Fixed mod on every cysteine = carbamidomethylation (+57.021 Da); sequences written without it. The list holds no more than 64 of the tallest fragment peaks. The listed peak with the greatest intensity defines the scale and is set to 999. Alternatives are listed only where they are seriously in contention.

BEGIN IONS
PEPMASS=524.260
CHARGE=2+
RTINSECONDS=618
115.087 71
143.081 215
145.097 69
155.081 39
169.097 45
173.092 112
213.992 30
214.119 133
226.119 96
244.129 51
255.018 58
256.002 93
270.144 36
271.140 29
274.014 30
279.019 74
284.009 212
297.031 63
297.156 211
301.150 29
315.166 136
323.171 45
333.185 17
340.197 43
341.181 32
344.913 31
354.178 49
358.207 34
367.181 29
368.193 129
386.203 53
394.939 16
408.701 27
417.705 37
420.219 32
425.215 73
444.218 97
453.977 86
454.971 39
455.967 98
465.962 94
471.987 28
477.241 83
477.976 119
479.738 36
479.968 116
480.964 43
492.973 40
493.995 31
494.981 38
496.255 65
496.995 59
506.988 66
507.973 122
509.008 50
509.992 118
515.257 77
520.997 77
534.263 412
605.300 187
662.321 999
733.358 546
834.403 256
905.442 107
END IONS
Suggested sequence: AAATAGAGGSGTR (highly likely)
Modifications: none | Bond coverage: 9 of 12 | From protein: Transcription initiation factor TFIID subunit 8 (TAF8, Q7Z7C8) | Position in protein: 4-16 | Residues the ladder does not order: G11-R13
Explained peaks:
* 115.09 = a2
* 143.08 = b2
* 145.10 = AT-CO internal
* 155.08 = AT-H2O internal
* 173.09 = AT internal
* 214.12 = b3
* 226.12 = AAT-H2O internal
* 244.13 = AAT internal
* 297.16 = b4-H2O
* 301.15 = ATAG internal
* 315.17 = b4
* 333.19 = y3
* 358.21 = a5
* 367.18 = y9++
* 368.19 = b5-H2O
* 386.20 = b5
* 408.70 = y10-H2O++
* 417.71 = y10++
* 420.22 = y4
* 425.22 = b6-H2O
* 444.22 = y11-H2O++
* 477.24 = y5
* 479.74 = y12-H2O++
* 496.26 = b7-H2O
* 515.26 = precursor-H2O++
* 534.26 = y6
* 605.30 = y7
* 662.32 = y8
* 733.36 = y9
* 834.40 = y10
* 905.44 = y11

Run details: Origin (species): Homo sapiens. Frag. method: HCD.